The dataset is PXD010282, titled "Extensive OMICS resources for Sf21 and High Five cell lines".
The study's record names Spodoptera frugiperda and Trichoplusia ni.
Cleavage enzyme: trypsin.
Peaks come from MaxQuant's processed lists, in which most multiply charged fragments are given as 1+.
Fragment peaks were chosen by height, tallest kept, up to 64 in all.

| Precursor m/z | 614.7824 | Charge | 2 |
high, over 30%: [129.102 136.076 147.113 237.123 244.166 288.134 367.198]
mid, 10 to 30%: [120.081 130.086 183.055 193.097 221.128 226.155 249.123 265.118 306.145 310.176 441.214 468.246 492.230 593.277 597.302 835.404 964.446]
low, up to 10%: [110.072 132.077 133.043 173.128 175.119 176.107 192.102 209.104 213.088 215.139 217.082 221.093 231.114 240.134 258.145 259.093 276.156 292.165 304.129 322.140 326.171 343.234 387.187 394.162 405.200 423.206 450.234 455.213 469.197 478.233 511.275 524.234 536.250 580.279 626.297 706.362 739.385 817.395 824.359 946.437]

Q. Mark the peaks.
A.
y1 +K	147.11
y2 +E	276.16
y3 +E	405.20
y4 +S	492.23
y5 +T	593.28
y6 +L	706.36
y7 +E	835.40
y8 +E	964.45
b2 +TY	265.12
b3 +E	394.16
y1-H2O	129.10
y1-NH3	130.09
y2-H2O	258.15
y3-H2O	387.19
y5-H2O²⁺	288.13
y7-H2O	817.40
y8-H2O	946.44
a2	237.12
int. LT	215.14
int. SE	217.08
int. EE	259.09
imm. Y	136.08

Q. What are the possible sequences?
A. TYEELTSEEK - almost certain, 99%

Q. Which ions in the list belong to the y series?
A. y1, y2, y3, y4, y5, y6, y7 and y8.

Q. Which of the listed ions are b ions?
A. b2 and b3.

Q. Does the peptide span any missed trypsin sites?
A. Zero missed sites.